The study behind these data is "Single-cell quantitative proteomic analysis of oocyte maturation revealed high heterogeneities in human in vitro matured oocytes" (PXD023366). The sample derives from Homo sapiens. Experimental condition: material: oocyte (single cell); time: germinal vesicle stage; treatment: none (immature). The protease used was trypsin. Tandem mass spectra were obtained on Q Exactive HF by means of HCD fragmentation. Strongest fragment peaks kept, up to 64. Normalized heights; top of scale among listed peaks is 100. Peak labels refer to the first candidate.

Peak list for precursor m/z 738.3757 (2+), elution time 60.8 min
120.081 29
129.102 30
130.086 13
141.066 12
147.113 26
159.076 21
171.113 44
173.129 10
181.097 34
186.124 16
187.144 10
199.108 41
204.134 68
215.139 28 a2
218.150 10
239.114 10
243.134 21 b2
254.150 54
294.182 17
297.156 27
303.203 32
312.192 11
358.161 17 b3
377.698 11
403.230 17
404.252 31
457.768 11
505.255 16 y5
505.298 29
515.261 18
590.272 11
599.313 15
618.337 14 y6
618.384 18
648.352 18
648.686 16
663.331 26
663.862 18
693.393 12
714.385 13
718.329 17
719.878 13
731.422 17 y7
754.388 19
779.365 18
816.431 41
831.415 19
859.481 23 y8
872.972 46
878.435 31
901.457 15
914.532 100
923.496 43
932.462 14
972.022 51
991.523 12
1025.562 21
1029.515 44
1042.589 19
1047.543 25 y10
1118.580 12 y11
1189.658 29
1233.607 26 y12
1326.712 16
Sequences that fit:
* IEDAGMQLLCGGLR (90%)
Modifications: none; Precursor error: +6.5 ppm; Explained intensity: 13%; Bonds covered: 7 of 13; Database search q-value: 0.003; Precursor neutral mass: 1474.737 Da; Stretches of unproven order: I1-E2, G5-M6, C10-R14